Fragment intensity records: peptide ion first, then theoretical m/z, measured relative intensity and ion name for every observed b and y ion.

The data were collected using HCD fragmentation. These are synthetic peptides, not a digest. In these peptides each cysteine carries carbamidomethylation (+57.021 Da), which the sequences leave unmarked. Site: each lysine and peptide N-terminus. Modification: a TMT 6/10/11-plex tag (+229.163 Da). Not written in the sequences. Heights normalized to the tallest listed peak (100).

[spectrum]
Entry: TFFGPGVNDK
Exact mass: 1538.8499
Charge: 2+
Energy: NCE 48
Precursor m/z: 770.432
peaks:
[331.218, 100] b1
[376.276, 78] y1
[478.286, 56] b2
[491.303, 13] y2
[605.346, 17] y3
[625.355, 24] b3
[682.376, 21] b4
[704.414, 4] y4
[779.429, 2] b5
[836.450, 8] b6
[858.488, 7] y6
[915.510, 6] y7
[935.519, 1] b7
[1062.578, 2] y8

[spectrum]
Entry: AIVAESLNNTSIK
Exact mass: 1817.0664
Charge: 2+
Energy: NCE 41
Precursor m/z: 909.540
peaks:
[301.207, 100] b1
[376.276, 40] y1
[414.291, 75] b2
[489.360, 12] y2
[513.360, 43] b3
[576.392, 13] y3
[584.397, 25] b4
[677.440, 6] y4
[713.440, 21] b5
[791.482, 4] y5
[800.472, 14] b6
[905.525, 3] y6
[913.556, 2] b7
[1018.609, 1] y7
[1027.599, 3] b8
[1105.641, 2] y8
[1141.641, 1] b9

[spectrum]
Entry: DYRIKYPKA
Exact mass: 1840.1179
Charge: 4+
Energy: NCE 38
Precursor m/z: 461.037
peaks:
[272.686, 4] y3^2
[332.684, 8] b3^2
[345.197, 98] b1
[378.906, 2] b5^3
[433.260, 2] b6^3
[445.296, 1] y7^3
[447.313, 12] y2
[499.650, 100] y8^3
[508.260, 6] b2
[532.847, 9] y5^2
[544.366, 41] y3
[589.389, 9] y6^2
[697.913, 2] b7^2
[707.429, 7] y4
[777.446, 3] b4

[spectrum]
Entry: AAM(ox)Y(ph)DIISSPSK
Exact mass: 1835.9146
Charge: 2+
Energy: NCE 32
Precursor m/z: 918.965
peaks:
[301.207, 50] b1
[372.244, 44] b2
[376.276, 37] y1
[463.308, 9] y2
[519.280, 8] b3
[560.361, 100] y3
[647.393, 47] y4
[734.425, 67] y5
[762.310, 5] b4
[877.336, 25] b5
[960.593, 35] y7
[990.421, 13] b6
[1103.505, 15] b7
[1318.649, 7] y9
[1536.722, 6] y11

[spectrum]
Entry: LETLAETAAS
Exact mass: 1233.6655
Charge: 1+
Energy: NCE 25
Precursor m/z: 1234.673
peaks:
[343.254, 11] b1
[472.297, 19] b2
[573.345, 20] b3
[686.429, 45] b4
[757.466, 50] b5
[886.508, 77] b6
[892.426, 1] y9
[987.556, 59] b7
[1058.593, 71] b8
[1129.630, 100] b9